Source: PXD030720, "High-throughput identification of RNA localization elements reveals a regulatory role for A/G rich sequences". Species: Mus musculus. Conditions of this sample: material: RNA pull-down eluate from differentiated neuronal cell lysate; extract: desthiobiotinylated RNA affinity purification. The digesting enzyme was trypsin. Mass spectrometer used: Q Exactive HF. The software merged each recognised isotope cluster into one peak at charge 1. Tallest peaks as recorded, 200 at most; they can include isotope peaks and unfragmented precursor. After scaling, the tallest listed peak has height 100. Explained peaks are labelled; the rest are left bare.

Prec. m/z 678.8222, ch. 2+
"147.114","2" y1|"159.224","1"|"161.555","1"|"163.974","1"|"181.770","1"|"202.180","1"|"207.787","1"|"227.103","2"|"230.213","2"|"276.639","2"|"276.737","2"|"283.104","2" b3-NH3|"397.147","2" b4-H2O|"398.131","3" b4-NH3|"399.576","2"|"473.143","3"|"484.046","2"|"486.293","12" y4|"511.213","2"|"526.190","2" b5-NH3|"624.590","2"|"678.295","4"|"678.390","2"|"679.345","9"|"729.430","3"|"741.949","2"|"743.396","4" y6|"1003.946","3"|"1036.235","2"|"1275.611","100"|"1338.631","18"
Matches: {"QNGDQAEQPELK": "strong"}
Modified residues: none; Formula: C55H89N17O23; Calculated monoisotopic mass: 1355.6317 Da; Mass error: -1.4 ppm; Cleavages seen: 3 of 11; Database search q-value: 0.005; Source protein: Forkhead box protein K2 (Foxk2, Q3UCQ1); Protein positions: 610-621; Species: Mus musculus; Measured neutral mass: 1355.630 Da; Order not shown by the fragments: Q1-A6, E7-Q8, P9-L11